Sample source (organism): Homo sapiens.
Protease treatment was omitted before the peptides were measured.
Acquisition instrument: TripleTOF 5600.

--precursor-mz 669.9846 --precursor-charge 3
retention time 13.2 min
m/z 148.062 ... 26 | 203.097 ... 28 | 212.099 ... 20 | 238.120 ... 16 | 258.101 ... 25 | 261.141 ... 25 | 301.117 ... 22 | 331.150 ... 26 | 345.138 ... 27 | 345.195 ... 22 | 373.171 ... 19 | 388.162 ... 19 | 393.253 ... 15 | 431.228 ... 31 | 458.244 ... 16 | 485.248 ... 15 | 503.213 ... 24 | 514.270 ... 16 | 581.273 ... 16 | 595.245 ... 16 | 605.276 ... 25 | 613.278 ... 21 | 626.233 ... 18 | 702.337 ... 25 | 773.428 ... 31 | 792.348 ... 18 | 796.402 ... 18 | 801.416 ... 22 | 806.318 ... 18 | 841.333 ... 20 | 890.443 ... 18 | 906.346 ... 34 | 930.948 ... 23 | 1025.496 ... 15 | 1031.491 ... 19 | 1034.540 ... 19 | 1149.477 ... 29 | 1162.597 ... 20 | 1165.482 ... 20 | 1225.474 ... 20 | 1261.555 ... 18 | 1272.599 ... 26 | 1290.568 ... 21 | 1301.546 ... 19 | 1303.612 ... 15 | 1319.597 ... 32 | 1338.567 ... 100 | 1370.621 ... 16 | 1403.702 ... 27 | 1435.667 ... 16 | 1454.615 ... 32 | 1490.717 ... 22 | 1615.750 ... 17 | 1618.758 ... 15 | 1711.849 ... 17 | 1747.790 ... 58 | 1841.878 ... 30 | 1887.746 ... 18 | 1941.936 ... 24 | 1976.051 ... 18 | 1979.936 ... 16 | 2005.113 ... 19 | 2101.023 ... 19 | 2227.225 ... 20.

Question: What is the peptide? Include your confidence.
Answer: GDQMAQKSQSTQISQELE [0.99]

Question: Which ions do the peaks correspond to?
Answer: {"1747.79": "b16", "431.23": "KSQS internal", "345.14": "SQE internal", "1403.70": "b13", "1272.60": "b12-H2O", "148.06": "y1", "331.15": "QMA internal", "702.34": "b13 2+", "261.14": "y2", "605.28": "y5", "503.21": "b5", "930.95": "b17 2+", "301.12": "b3", "1490.72": "b14", "1290.57": "b12", "1162.60": "y10", "1034.54": "y9", "1618.76": "b15"}

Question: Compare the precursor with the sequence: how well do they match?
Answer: Error +5.2 ppm vs. calculated m/z 669.9811.